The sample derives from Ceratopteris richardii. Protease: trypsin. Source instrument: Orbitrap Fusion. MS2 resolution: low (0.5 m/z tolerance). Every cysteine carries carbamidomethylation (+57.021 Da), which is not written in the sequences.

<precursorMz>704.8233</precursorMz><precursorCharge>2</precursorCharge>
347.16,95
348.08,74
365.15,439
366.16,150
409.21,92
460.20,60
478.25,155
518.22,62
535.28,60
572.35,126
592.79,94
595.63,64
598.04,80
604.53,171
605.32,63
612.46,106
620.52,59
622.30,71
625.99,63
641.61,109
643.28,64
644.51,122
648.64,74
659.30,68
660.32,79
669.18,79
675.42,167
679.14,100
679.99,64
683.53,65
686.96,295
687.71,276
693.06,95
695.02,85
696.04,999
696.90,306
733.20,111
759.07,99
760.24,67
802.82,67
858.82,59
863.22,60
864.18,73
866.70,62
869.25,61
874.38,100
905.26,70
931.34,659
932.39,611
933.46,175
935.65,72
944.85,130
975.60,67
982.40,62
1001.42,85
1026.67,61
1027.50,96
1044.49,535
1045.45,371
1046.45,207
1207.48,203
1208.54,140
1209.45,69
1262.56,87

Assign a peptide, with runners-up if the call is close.
NSYLGNTSYFDK
How sure: very strong

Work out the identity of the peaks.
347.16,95 b3-H2O
348.08,74 ?
365.15,439 b3
366.16,150 b3 isotope
409.21,92 y3
460.20,60 b4-H2O
478.25,155 b4
518.22,62 b5-NH3
535.28,60 b5
572.35,126 y4
592.79,94 ?
595.63,64 ?
598.04,80 ?
604.53,171 y10++
605.32,63 ?
612.46,106 ?
620.52,59 ?
622.30,71 ?
625.99,63 ?
641.61,109 ?
643.28,64 ?
644.51,122 ?
648.64,74 ?
659.30,68 y5
660.32,79 ?
669.18,79 ?
675.42,167 ?
679.14,100 ?
679.99,64 ?
683.53,65 ?
686.96,295 ?
687.71,276 ?
693.06,95 ?
695.02,85 ?
696.04,999 p-H2O++
696.90,306 ?
733.20,111 ?
759.07,99 ?
760.24,67 ?
802.82,67 ?
858.82,59 ?
863.22,60 ?
864.18,73 ?
866.70,62 ?
869.25,61 ?
874.38,100 y7
905.26,70 ?
931.34,659 y8
932.39,611 ?
933.46,175 ?
935.65,72 ?
944.85,130 ?
975.60,67 ?
982.40,62 b9-H2O
1001.42,85 ?
1026.67,61 ?
1027.50,96 y9-NH3
1044.49,535 y9
1045.45,371 y9 isotope
1046.45,207 ?
1207.48,203 y10
1208.54,140 y10 isotope
1209.45,69 ?
1262.56,87 b11